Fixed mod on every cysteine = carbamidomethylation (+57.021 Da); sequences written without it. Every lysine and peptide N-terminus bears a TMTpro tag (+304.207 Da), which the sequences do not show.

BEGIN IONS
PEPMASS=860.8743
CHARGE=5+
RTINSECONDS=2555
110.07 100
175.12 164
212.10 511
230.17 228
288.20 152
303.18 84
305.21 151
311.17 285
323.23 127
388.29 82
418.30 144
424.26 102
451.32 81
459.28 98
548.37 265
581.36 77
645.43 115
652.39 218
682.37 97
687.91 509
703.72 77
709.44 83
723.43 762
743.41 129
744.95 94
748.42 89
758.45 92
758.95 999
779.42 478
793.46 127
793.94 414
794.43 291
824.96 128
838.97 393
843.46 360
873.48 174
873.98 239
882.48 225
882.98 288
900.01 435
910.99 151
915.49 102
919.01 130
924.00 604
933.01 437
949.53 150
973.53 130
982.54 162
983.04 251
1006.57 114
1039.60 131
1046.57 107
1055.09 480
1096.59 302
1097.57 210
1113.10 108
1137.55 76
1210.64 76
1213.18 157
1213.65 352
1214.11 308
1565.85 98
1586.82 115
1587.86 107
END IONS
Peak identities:
| m/z | ion |
|---|---|
| 110.07 | immonium H |
| 175.12 | y1 |
| 212.10 | int. PN |
| 288.20 | y2 |
| 305.21 | whole tag |
| 311.17 | int. PNV |
| 418.30 | b1 |
| 424.26 | int. PNVL |
| 581.36 | b2 |
| 652.39 | b8 2+ |
| 682.37 | y5 |
| 687.91 | b9 2+ |
| 703.72 | y15 3+ |
| 723.43 | b10 2+ |
| 743.41 | y9 2+ |
| 758.95 | b11 2+ |
| 779.42 | y6 |
| 793.94 | y10 2+ |
| 838.97 | b12 2+ |
| 843.46 | y11 2+ |
| 873.48 | b13-H2O 2+ |
| 873.98 | b13-NH3 2+ |
| 882.48 | b13 2+ |
| 882.98 | b13 2+ iso1 |
| 900.01 | y12 2+ |
| 924.00 | b14-H2O 2+ |
| 933.01 | b14 2+ |
| 949.53 | y13 2+ |
| 973.53 | b15-H2O 2+ |
| 982.54 | b15 2+ |
| 983.04 | b15 2+ iso1 |
| 1006.57 | y14 2+ |
| 1046.57 | y15-NH3 2+ |
| 1055.09 | y15 2+ |
| 1096.59 | b17 2+ |
Sequences that fit:
1. LYLVRPEQAAACSTVLDPNVLVTCNKPHQEIR - very strong, 99%
Mods: only the fixed ones | Molecular formula: C176[13C]14H313N49[15N]4O55S2 | Monoisotopic mass: 4299.3117 Da | Mass error: +5.4 ppm | Matched intensity: 71% | Bond coverage: 21 of 31 | Observed mass: 4299.335 Da | Order not shown by the fragments: L3-Q8, L16-D17, C24-K26, H28-E30

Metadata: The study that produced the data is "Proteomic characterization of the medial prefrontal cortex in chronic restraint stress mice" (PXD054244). Sample from Mus musculus. Protein cleavage by trypsin. Recorded on Orbitrap Fusion Lumos.